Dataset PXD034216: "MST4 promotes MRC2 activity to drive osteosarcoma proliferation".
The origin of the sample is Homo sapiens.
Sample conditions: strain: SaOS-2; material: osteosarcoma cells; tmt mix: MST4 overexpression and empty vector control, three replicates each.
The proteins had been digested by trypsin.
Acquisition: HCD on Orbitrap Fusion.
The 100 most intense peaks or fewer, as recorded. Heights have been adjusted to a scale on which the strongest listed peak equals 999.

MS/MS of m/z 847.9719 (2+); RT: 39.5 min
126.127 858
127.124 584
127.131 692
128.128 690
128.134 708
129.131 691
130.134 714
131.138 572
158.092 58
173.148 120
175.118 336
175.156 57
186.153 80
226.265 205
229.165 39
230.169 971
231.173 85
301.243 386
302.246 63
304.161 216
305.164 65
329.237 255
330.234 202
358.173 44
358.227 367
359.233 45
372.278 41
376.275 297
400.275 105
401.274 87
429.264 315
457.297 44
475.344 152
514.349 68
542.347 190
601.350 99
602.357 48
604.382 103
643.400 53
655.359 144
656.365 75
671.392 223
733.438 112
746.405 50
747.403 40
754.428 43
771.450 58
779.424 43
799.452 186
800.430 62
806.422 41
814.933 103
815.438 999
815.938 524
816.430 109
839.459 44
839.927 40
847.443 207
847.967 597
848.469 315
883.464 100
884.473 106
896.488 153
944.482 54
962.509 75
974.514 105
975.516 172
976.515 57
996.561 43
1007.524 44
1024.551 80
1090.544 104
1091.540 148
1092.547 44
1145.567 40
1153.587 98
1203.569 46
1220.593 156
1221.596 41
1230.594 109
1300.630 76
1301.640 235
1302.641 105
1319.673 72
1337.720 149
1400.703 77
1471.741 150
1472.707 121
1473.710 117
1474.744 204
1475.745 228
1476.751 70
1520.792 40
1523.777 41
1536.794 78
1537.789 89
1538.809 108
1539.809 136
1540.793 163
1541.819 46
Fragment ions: 126.127 = reporter ion; 127.124 = reporter ion; 127.131 = reporter ion; 128.128 = reporter ion; 128.134 = reporter ion; 129.131 = reporter ion; 130.134 = reporter ion; 131.138 = reporter ion; 230.169 = cleaved tag; 231.173 = cleaved tag iso1; 330.234 = a1; 358.227 = b1; 359.233 = b1 iso1; 376.275 = y1; 429.264 = b2; 475.344 = y2; 514.349 = a3; 542.347 = b3; 604.382 = y3; 671.392 = b4; 733.438 = y4; 771.450 = a5; 799.452 = b5; 839.459 = prec-NH3++; 847.967 = prec++; 848.469 = prec++ iso1; 896.488 = y5; 962.509 = b6; 1007.524 = y6-NH3; 1024.551 = y6; 1091.540 = b7; 1092.547 = b7 iso1; 1153.587 = y7; 1203.569 = b8-NH3; 1220.593 = b8; 1221.596 = b8 iso1; 1301.640 = b9-H2O; 1302.641 = b9-H2O iso1; 1319.673 = b9; 1337.720 = y9
Proposed peptide: (+229.16)-QALEQYEEVK(+229.16)
Chance of being right: 0.99
Next best: -
Molecular formula: C70[13C]8H125N15[15N]2O24 | Calculated mass: 1693.9292 Da | Mass error: +0.0 ppm | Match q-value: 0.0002 | Order not shown by the fragments: none